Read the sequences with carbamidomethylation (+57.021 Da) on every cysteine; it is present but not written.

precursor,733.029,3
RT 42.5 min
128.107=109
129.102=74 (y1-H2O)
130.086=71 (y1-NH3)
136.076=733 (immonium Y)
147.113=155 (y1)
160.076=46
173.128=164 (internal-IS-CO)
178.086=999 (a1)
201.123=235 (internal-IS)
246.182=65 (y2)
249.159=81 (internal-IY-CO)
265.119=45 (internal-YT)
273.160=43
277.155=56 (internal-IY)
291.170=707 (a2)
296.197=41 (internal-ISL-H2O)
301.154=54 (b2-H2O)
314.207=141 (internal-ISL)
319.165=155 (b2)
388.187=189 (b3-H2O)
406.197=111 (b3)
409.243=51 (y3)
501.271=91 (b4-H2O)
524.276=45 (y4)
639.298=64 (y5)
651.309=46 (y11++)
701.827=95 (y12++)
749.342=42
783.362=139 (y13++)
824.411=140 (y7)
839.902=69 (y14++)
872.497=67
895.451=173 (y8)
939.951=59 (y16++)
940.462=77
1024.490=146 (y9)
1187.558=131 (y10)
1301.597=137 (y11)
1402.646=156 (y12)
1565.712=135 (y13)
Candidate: (+42.01)-YISLIYTNYEAGKDDYVK, 0.80

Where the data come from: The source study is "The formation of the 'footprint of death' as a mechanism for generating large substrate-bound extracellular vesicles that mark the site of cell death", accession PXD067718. Sampled organism(s): Homo sapiens. Sample details: strain: A431; treatment: BH3-mimetic cocktail (ABT-737 plus S63845); dose: 2.5 µM ABT-737, 0.5 µM S63845. Protein digestion was performed with trypsin. The fragmentation method was HCD, and the measurements were made on Orbitrap Eclipse.